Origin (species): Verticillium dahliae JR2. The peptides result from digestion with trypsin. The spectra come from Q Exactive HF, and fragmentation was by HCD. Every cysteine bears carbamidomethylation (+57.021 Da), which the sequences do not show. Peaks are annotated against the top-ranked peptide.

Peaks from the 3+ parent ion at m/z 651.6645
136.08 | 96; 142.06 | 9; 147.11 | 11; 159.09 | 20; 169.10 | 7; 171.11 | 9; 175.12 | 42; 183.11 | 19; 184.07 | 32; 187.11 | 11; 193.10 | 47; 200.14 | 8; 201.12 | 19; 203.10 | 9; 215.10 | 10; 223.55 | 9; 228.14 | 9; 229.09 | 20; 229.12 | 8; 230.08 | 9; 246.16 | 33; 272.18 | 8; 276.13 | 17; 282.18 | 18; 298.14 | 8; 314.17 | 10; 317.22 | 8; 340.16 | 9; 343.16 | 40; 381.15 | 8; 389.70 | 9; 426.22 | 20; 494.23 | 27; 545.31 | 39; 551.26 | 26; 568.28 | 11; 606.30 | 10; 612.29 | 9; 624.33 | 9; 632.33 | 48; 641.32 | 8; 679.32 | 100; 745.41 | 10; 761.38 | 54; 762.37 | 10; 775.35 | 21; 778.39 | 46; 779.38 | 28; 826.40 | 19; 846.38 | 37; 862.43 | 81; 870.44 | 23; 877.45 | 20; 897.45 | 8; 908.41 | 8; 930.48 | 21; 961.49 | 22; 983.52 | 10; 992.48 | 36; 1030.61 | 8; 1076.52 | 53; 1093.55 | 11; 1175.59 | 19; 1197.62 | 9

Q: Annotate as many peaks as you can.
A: y1 +R = 175.12, y2 +A = 246.16, y5 +GLE = 545.31, y6 +S = 632.33, y7 +E = 761.38, y8 +T = 862.43, y9 +V = 961.49, y10 +D = 1076.52, y11 +V = 1175.59, b4 = 381.15, b5 +L = 494.23, b6 +G = 551.26, b6++ = 276.13, b7 +Q = 679.32, b7++ = 340.16, b8 +V = 778.39, b8++ = 389.70, b9 +V = 877.45, b10 +D = 992.48, int. LG = 171.11, int. VT-H2O = 183.11, int. VD-CO = 187.11, int. QV-CO = 200.14, int. VT = 201.12, int. VD = 215.10, int. QV = 228.14, int. DL = 229.12, int. VVD = 314.17, int. GDLG = 343.16

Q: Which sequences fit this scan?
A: HAGDLGQVVDVTESGLEAR
Assignment confidence: 99%
Probably mixed in: RGQYTPVGAYLAGDEIIK, 3+, precursor 651.02. Ions: y1 = 147.11, b5 = 606.30, y7 = 745.41, b9 = 930.48, b10 = 1093.55